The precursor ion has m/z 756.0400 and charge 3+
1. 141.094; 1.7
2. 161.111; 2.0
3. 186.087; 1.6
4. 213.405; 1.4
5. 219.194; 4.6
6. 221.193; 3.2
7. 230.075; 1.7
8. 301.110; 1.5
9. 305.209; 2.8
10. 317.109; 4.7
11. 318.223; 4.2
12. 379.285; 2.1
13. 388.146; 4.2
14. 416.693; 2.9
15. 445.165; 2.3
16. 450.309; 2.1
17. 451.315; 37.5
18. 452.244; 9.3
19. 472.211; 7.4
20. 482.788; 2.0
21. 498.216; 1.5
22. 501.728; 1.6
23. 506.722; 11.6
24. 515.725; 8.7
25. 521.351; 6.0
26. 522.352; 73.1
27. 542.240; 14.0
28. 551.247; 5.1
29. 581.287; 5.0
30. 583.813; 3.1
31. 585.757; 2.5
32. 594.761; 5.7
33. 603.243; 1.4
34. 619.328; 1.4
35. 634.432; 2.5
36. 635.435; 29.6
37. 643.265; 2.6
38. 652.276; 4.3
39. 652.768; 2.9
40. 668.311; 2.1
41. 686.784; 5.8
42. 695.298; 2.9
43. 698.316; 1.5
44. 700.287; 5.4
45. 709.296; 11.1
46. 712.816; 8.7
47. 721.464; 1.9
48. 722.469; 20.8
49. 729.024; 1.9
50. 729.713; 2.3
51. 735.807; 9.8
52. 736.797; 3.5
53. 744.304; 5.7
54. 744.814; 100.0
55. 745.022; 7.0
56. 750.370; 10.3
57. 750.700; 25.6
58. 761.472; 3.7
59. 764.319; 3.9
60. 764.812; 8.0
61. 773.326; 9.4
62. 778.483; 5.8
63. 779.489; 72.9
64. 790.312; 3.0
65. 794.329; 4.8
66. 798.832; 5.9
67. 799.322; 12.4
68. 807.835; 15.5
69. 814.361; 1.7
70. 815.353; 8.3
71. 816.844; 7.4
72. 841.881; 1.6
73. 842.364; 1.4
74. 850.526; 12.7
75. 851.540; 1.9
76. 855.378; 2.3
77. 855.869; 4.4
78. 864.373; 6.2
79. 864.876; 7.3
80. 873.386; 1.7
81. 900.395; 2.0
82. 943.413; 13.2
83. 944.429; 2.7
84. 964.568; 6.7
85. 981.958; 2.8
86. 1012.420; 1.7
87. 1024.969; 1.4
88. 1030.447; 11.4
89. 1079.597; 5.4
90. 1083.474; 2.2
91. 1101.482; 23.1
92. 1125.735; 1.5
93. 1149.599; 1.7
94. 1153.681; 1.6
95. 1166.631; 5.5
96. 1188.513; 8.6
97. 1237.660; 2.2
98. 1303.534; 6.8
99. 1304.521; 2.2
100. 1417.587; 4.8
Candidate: (+304.21)-M(+15.99)QSM(+15.99)QSASDNAGSLAK(+304.21)
Certainty: 90%
Modified residues: an iTRAQ 8-plex tag on the N-terminus, oxidation on M1, oxidation on M4 and an iTRAQ 8-plex tag on K16; Elemental formula: C77[13C]14H156N26[15N]2O34S2; Matched intensity: 42%; Bonds covered: 12 of 15; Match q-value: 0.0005; Taxon: Phaeodactylum tricornutum; Measured neutral mass: 2265.098 Da; Order taken from the database: Q2-M4, Q5-S6
What each peak is:
y2 522.35
y5 779.49
y1 451.32
y3 635.44
precursor-NH3^3+ iso1 750.70
y4 722.47
y6 850.53
precursor-NH3^3+ 750.37
b1 452.24
y7 964.57
y9 1166.63
y8 1079.60
internal SDN 317.11
internal ASDN 388.15
y3^2+ 318.22
y5-H2O 761.47
y9^2+ 583.81
tag ion 305.21
b7-NH3 1083.47
y10 1237.66
y7^2+ 482.79
b4 814.36
b6-NH3 1012.42
y9-NH3 1149.60
internal DNA 301.11
y10^2+ 619.33

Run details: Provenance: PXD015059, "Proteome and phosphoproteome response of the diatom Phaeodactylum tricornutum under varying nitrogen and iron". The origin of the sample is Phaeodactylum tricornutum. Conditions of this sample: material: cells. Digest: trypsin. Spectrometer: LTQ Orbitrap Velos.